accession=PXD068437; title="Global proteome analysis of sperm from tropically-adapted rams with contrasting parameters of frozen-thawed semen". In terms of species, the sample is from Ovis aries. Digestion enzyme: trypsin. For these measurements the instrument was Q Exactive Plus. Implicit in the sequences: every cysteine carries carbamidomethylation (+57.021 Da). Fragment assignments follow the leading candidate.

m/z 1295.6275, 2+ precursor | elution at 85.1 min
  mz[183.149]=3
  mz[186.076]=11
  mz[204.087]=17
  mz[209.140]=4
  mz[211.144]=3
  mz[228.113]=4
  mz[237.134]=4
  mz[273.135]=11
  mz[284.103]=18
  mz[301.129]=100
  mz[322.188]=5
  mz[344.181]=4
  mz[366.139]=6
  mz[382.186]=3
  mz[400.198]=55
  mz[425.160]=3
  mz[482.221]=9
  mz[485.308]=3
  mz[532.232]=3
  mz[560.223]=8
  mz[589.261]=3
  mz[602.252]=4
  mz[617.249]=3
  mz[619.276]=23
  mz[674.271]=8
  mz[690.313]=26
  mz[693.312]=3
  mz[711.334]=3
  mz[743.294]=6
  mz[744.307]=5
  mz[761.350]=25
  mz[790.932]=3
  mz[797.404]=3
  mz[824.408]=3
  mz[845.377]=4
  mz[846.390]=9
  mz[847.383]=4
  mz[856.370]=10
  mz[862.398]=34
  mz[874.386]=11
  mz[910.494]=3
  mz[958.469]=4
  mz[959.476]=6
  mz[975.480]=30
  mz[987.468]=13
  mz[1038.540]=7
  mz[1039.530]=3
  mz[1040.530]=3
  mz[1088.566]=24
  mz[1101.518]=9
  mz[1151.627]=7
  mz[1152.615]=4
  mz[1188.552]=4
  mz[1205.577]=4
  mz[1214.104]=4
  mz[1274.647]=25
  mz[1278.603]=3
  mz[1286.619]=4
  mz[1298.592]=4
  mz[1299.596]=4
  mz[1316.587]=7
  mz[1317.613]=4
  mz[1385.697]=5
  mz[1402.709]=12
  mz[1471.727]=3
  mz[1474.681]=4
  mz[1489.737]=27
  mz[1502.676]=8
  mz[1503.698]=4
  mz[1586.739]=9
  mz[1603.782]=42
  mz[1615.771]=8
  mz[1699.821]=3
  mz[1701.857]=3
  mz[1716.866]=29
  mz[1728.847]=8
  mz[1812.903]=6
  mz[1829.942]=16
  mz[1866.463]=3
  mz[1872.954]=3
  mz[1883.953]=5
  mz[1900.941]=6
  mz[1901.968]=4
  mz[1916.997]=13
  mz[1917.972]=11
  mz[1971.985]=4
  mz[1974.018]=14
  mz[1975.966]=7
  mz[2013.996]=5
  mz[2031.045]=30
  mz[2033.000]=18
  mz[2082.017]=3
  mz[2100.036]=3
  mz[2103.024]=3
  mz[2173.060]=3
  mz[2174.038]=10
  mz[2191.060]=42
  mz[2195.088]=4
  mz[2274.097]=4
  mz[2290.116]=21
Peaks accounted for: y2 322.188, y3 482.221, y4 619.276, y5 690.313, y6 761.350, y7 862.398, y8 975.480, y9 1088.566, y10 1274.647, y11 1402.709, y12 1489.737, y13 1603.782, y14 1716.866, y15 1829.942, y16 1916.997, y17 1974.018, y18 2031.045, y19 2191.060, y20 2290.116, y21(2+) 1214.104, b2 301.129, b3 400.198, b4 560.223, b5 617.249, b6 674.271, b8 874.386, b9 987.468, b10 1101.518, b11 1188.552, b12 1316.587, b13 1502.676, b14 1615.771, b15 1728.847, b17 1900.941, b18 1971.985, y4-NH3 602.252, y7-NH3 845.377, y8-NH3 958.469, y11-NH3 1385.697, y12-H2O 1471.727, y13-NH3 1586.739, y14-NH3 1699.821, y18-NH3 2013.996, y19-H2O 2173.060, y19-NH3 2174.038, y21-NH3(2+) 1205.577, b3-H2O 382.186, b7-H2O 743.294, b8-H2O 856.370, b12-H2O 1298.592, b12-NH3 1299.596, a2 273.135, a4 532.232, a8 846.390, a9 959.476, a13 1474.681, a17 1872.954, precursor-H2O(2+) 1286.619, int HV-CO 209.140, int HV 237.134
What it could be:
1. YHVCGGSLLNSQWLLTAAHCFR [firm, 99%]
Mods: only the fixed ones; Chemical formula: C115H172N34O31S2; Share of listed intensity explained: 80%; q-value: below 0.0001; Neutral mass: 2589.240 Da